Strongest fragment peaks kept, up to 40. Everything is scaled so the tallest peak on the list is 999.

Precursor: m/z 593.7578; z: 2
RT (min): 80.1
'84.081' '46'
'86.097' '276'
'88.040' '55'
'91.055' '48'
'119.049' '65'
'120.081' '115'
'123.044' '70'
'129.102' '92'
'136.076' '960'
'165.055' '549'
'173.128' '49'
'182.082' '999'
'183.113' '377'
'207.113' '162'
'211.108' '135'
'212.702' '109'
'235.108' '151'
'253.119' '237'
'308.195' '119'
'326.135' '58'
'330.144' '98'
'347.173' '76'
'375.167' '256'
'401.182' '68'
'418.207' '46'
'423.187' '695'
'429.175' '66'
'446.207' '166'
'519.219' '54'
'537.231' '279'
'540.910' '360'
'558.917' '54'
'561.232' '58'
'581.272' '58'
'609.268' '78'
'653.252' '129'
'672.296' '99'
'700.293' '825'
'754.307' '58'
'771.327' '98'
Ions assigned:
88.040 immonium D
136.076 immonium Y
182.082 y1
183.113 a2
211.108 b2
235.108 y2-H2O
253.119 y2
326.135 b3
375.167 PNY internal
423.187 b4
446.207 PNYA internal
519.219 b5-H2O
537.231 b5
609.268 PNYAY internal
672.296 a6
700.293 b6
754.307 b7-NH3
771.327 b7
Peptide call: [-17.0265]-QVDPNYAYAY (prob. 99%)
PTMs: cyclisation to pyroglutamate on the N-terminus; Chemical formula: C56H71N11O18; Mass error: +2.7 ppm; Share of listed intensity explained: 67%; From protein: Cell division cycle protein 27 homolog (CDC27, P30260); Position in protein: 595-604; Protein's organism: Homo sapiens; Residues whose order the peaks leave open: Q1-V2

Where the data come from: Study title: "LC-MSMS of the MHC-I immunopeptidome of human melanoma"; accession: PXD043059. Biological source: Homo sapiens. Conditions of this sample: extract: MHC class I immunoprecipitated peptides. Prep note: protease digestion skipped. Acquisition instrument: orbitrap.